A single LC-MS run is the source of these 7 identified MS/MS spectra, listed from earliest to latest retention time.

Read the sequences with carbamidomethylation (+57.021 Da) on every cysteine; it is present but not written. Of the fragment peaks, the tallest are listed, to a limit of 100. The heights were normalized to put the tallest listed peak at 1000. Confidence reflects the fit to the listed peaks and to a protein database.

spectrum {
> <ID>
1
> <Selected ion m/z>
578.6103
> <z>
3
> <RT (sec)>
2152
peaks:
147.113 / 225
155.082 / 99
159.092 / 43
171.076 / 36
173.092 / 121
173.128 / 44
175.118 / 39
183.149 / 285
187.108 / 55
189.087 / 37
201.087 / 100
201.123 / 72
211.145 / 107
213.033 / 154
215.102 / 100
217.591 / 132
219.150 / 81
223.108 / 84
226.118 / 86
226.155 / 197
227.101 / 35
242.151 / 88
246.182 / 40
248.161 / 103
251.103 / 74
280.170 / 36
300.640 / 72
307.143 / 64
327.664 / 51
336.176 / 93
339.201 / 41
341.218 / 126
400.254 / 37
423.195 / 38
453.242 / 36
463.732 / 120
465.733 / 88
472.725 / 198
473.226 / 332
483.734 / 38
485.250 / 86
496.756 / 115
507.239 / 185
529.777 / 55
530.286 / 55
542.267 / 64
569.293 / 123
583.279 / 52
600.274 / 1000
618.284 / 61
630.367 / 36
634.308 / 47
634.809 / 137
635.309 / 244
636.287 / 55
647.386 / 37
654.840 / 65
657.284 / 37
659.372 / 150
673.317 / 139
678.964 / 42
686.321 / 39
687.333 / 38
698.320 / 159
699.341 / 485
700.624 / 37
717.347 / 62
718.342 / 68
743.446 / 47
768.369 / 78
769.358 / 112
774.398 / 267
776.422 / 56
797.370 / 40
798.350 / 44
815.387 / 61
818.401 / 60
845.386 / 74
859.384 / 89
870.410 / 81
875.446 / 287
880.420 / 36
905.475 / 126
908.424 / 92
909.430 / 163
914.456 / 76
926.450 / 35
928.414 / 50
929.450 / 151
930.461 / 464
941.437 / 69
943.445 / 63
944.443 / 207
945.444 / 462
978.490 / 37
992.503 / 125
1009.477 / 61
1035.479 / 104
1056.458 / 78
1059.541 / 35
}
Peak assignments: y1 147.113, y2 246.182, y6 659.372, y7 774.398, y8 875.446, y9 1035.479, b4 485.250, b5 600.274, b5²⁺ 300.640, b6 699.341
Proposed sequence: DRVNDVCTN[Deamidated]GQDLVK
Certainty: confident
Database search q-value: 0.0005; Residues the ladder does not order: D1-N4, G10-L13

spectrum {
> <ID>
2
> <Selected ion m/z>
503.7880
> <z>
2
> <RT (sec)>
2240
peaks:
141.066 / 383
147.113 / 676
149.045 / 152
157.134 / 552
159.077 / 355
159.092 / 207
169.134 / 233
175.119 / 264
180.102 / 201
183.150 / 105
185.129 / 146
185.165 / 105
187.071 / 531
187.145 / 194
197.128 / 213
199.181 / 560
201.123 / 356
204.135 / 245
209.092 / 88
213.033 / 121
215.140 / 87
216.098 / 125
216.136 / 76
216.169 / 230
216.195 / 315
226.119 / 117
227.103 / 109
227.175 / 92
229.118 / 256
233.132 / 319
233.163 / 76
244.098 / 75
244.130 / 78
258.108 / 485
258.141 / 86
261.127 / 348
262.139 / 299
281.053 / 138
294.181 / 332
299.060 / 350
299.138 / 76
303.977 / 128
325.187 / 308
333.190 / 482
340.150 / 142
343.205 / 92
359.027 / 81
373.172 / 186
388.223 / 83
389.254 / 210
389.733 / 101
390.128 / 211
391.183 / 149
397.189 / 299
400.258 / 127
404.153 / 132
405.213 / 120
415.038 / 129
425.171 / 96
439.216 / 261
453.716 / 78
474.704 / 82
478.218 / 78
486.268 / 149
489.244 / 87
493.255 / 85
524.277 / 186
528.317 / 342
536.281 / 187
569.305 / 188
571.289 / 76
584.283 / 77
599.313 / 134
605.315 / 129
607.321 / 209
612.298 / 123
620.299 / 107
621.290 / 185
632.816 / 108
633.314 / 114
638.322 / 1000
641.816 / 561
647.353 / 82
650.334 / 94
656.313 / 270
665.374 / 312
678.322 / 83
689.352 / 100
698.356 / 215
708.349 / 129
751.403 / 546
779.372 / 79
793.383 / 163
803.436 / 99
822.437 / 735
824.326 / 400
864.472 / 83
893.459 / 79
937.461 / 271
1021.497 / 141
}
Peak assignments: y1 147.113, y2 204.135, y4 400.258, y6 528.317, y7 665.374, y7²⁺ 333.190, y8²⁺ 389.733, b2 229.118, b5 536.281, b6 607.321, b8 803.436, a2 201.123
Proposed sequence: DLIHGAPVGK
Certainty: confident
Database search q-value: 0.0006; Residues the ladder does not order: D1-L2, P7-V8

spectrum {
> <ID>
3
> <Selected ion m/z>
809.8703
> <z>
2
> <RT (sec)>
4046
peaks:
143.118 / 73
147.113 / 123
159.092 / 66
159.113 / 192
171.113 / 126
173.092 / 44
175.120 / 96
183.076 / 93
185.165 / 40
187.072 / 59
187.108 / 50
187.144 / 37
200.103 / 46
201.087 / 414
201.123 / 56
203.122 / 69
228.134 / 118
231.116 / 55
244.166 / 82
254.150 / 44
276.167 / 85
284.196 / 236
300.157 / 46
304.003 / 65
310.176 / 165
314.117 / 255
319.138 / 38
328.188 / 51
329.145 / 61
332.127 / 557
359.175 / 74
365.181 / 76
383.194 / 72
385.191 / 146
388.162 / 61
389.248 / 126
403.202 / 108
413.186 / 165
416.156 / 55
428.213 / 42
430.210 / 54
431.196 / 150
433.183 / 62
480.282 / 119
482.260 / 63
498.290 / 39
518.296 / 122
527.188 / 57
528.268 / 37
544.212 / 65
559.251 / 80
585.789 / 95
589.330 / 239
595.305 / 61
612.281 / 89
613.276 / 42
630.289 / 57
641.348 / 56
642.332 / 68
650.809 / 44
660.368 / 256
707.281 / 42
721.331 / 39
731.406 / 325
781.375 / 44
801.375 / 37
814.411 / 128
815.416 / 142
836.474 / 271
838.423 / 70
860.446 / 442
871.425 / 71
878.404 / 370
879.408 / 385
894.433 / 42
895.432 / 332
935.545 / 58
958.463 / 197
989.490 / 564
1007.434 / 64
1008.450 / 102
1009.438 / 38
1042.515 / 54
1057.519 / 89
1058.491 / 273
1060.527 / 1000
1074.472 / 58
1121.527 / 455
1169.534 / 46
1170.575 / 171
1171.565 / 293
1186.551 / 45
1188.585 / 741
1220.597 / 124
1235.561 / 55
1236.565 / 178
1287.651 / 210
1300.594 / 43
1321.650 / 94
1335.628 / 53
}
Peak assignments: y1 147.113, y2 310.176, y4 480.282, y5 595.305, y8 895.432, y9 1058.491, y10 1186.551, y11 1300.594, y11²⁺ 650.809, b3 319.138, b4 433.183, y8-NH3 878.404, y10-NH3 1169.534, b4-NH3 416.156, b5-NH3 544.212, b6-NH3 707.281, W immonium 159.092, y8-NH3 isotope 879.408
Proposed sequence: FGNNQYGGWN[Deamidated]GIYK
Certainty: probable
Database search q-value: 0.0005; Residues the ladder does not order: F1-N3, G7-W9, G11-I12

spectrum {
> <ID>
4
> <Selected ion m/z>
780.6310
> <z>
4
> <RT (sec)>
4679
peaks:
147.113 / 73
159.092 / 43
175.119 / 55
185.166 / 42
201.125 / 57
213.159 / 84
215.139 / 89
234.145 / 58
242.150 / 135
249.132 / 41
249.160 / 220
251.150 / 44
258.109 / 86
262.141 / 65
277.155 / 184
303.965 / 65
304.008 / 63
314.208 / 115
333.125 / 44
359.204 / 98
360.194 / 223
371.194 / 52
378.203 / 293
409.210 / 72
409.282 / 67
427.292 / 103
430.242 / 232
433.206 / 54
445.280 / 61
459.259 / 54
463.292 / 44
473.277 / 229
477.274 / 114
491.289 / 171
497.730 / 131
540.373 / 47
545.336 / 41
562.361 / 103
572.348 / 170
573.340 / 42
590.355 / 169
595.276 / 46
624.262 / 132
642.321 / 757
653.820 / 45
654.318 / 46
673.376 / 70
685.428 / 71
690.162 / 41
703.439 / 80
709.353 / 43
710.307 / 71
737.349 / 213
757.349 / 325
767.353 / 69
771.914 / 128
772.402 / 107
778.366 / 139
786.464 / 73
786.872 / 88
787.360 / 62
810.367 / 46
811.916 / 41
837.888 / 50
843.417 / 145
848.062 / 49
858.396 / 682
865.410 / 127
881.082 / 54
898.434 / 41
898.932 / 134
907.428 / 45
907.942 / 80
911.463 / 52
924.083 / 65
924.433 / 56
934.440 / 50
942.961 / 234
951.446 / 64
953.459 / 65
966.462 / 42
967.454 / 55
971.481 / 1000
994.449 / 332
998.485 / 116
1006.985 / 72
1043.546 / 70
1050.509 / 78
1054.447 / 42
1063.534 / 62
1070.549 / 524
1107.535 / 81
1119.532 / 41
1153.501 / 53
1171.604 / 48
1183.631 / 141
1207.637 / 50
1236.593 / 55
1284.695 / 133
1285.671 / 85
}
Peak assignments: y1 147.113, y2 234.145, y5 595.276, y6 710.307, y8 951.446, y9 1050.509, y13²⁺ 786.872, y14²⁺ 843.417, y16²⁺ 942.961, y17²⁺ 1006.985, y18²⁺ 1063.534, y18³⁺ 709.353, b2 251.150, b5 624.262, b6 737.349, b7 865.410, b7²⁺ 433.206, b8 994.449, b8²⁺ 497.730, b9 1107.535, b11²⁺ 653.820, y13-NH3²⁺ 778.366, y15-H2O²⁺ 898.434, y15-NH3²⁺ 898.932, y16-NH3²⁺ 934.440, y17-NH3²⁺ 998.485, y19-NH3²⁺ 1119.532, internal-EIQ 371.194, b11²⁺ isotope 654.318
Proposed sequence: LHDEEIQELQAQIQEQHVQIDM[Oxidation]DVSK
Certainty: confident
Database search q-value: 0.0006; Residues the ladder does not order: L1-H2, D3-E5, Q14-H17, Q19-I20, M22-V24

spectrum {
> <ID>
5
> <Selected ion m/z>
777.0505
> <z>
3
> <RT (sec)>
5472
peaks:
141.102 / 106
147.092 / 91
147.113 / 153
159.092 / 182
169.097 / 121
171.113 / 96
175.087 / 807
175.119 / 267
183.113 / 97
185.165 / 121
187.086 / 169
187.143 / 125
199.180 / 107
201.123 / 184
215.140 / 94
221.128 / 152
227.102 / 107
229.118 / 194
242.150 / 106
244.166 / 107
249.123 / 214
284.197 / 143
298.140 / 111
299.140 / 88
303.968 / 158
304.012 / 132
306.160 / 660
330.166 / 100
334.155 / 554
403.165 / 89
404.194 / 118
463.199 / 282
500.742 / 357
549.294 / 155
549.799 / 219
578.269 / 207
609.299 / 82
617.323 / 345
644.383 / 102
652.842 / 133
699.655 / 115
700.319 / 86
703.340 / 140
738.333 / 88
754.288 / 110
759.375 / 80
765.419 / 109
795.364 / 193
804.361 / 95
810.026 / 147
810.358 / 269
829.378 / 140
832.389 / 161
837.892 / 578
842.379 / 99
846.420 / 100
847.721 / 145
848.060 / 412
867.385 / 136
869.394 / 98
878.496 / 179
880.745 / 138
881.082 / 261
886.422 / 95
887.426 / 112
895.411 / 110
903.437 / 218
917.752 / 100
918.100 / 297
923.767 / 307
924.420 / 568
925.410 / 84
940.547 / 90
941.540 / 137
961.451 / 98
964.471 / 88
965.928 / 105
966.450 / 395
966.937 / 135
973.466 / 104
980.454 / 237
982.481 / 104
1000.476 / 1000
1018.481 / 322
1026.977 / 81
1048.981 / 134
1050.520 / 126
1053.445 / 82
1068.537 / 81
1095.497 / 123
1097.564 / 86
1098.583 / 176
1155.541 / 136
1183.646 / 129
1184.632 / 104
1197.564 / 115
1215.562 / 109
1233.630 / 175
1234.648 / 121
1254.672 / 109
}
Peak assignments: y1 147.113, y2 244.166, y3 404.194, y6 703.340, y7 832.389, y8 903.437, y9 1000.476, y9²⁺ 500.742, b2 215.140, b3 330.166, b8 886.422, b11 1215.562, y19-NH3²⁺ 1048.981, b8-NH3 869.394, b9-NH3 982.481, b10-H2O 1068.537, b11-H2O 1197.564, a2 187.143, b8 isotope 887.426
Proposed sequence: TLDLSNNQLSEIPAELADCPK at M+1
Certainty: probable
Residues the ladder does not order: T1-L2, L4-Q8, L9-E11, L16-D18

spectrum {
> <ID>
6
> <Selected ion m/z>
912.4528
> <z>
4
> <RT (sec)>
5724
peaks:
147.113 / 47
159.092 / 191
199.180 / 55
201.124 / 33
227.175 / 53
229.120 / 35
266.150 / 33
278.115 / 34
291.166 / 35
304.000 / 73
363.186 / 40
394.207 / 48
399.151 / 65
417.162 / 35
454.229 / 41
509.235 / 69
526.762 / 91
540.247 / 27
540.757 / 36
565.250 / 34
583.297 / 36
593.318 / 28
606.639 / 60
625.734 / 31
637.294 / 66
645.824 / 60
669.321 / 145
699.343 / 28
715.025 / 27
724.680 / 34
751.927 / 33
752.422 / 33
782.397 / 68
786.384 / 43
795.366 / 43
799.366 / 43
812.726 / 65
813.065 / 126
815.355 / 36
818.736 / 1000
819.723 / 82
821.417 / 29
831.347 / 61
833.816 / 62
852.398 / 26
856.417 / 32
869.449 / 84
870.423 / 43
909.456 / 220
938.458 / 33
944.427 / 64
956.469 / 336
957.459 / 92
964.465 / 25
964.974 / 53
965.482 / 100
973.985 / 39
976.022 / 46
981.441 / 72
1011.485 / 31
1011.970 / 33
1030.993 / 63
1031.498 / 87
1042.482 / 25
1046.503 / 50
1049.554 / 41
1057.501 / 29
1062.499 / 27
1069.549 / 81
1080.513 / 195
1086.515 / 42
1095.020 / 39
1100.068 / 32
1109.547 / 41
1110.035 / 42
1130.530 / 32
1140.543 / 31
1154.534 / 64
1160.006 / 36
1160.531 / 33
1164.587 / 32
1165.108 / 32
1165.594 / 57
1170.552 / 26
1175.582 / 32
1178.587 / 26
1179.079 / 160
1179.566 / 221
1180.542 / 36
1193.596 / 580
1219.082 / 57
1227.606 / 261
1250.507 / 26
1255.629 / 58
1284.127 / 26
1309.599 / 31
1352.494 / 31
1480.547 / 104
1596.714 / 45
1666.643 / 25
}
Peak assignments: y1 147.113, y3 363.186, y5 565.250, y7 831.347, y8 944.427, y9 1057.501, y16²⁺ 909.456, y16³⁺ 606.639, y18²⁺ 1030.993, y19²⁺ 1095.020, y20²⁺ 1130.530, y21²⁺ 1179.079, y21³⁺ 786.384, y22²⁺ 1227.606, y22³⁺ 818.736, y23²⁺ 1284.127, y23³⁺ 856.417, y32³⁺ 1178.587, b2 229.120, b8 795.366, b9 981.441, b10 1080.513, b10²⁺ 540.757, b11 1193.596, b12²⁺ 645.824, y17-H2O²⁺ 964.465, y17-NH3²⁺ 964.974, y19-NH3²⁺ 1086.515, y21-NH3²⁺ 1170.552, y22-NH3²⁺ 1219.082, b10-H2O 1062.499, b11-H2O 1175.582, a2 201.124, a11 1165.594, internal-LL-CO 199.180, internal-LL 227.175, internal-PPA 266.150, internal-PPAQ 394.207, internal-DQPL 454.229, internal-PPAQD 509.235, internal-PPAQDQ 637.294, W immonium 159.092, y17-NH3²⁺ isotope 965.482, y18²⁺ isotope 1031.498
Proposed sequence: LN[Deamidated]GSEVGHWVLPPAQDQPLVEANHLLHESDTDK
Certainty: probable
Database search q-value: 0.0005; Residues the ladder does not order: G3-H8, D16-Q17, P18-H24, H27-E28, S29-D30, T31-D32

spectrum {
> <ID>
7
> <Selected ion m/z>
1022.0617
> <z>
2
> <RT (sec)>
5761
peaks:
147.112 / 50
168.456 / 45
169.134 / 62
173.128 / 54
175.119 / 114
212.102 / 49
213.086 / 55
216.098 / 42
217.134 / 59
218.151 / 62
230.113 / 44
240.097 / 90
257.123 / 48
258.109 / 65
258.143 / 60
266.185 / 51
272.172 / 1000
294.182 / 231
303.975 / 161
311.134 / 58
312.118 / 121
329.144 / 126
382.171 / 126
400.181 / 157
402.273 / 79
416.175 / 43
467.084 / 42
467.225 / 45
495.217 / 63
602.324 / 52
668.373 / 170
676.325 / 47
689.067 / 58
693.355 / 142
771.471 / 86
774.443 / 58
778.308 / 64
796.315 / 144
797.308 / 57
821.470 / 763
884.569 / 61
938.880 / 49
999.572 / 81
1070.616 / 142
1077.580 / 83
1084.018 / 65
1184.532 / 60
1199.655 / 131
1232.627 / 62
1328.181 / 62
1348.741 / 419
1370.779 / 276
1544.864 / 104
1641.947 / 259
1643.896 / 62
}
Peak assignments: y1 175.119, y2 272.172, y6 668.373, y13 1348.741, y15 1544.864, y16 1641.947, y16²⁺ 821.470, b2 258.109, b3 329.144, b4 400.181, b7 693.355, b2-H2O 240.097, b3-H2O 311.134, b3-NH3 312.118, b4-H2O 382.171, b7-NH3 676.325, a2 230.113, internal-DP 213.086, internal-QS 216.098, internal-PPV 294.182
Proposed sequence: QEAAPPVPAALQSLPALDPR at M+2
Certainty: probable
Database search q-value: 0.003; Residues the ladder does not order: Q1-E2, P6-V7, P8-L14, P15-D18

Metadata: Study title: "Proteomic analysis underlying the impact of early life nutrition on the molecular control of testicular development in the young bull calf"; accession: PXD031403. Sample species: Bos taurus. Sample conditions: material: testes parenchyma. Enzyme: trypsin. Which instrument and fragmentation? Q Exactive and HCD.